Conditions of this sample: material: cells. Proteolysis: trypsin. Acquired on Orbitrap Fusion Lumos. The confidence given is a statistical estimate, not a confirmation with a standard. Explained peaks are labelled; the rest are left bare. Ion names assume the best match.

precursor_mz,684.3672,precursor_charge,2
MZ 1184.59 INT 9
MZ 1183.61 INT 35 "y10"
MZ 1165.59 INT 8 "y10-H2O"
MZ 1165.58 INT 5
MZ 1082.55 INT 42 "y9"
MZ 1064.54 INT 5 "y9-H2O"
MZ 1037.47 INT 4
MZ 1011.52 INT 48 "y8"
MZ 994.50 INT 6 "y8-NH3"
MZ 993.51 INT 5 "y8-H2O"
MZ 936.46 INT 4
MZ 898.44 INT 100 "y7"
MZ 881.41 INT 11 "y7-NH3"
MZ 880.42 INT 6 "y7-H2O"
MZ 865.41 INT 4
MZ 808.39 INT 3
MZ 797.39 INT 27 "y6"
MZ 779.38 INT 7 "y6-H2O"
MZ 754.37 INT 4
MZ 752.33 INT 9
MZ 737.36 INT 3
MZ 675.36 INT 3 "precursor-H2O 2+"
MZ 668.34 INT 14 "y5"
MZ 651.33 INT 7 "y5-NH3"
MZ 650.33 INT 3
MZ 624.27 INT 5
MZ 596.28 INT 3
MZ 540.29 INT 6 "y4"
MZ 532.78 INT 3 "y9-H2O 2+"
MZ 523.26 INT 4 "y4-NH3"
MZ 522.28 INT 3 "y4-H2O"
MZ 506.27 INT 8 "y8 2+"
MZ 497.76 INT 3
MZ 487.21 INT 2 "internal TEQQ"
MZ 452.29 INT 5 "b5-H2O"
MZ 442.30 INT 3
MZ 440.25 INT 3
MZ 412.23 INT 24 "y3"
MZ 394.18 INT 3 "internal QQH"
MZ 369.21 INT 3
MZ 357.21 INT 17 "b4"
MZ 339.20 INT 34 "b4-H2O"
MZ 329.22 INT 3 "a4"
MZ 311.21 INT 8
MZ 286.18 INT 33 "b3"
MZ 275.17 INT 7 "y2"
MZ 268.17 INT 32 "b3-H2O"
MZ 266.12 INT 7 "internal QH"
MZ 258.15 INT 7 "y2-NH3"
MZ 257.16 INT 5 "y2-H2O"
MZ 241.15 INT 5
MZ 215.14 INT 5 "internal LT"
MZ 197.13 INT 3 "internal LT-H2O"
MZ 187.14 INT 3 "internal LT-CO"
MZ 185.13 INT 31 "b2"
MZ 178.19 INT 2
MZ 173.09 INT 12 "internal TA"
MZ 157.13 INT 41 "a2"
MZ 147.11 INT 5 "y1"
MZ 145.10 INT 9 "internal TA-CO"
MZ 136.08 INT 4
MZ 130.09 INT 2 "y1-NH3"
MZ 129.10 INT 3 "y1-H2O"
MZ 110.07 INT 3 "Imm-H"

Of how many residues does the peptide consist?
12 residues in total.

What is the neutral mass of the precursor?
Taking the proton mass 1.00728 off the m/z and then multiplying by 2 gives 1366.720 Da.

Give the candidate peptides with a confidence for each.
ALTALTEQQHQK
Estimated confidence: 99%
Close rivals: none

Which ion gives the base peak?
m/z 898.44: y7, the last 7 residues (TEQQHQK), charge 1+.

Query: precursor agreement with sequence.
Computed m/z 684.3675, giving -0.5 ppm error.

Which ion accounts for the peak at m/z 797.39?
mz=797.39; ion=y6; description=the last 6 residues (EQQHQK), charge 1+

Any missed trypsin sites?
Missed sites: 0.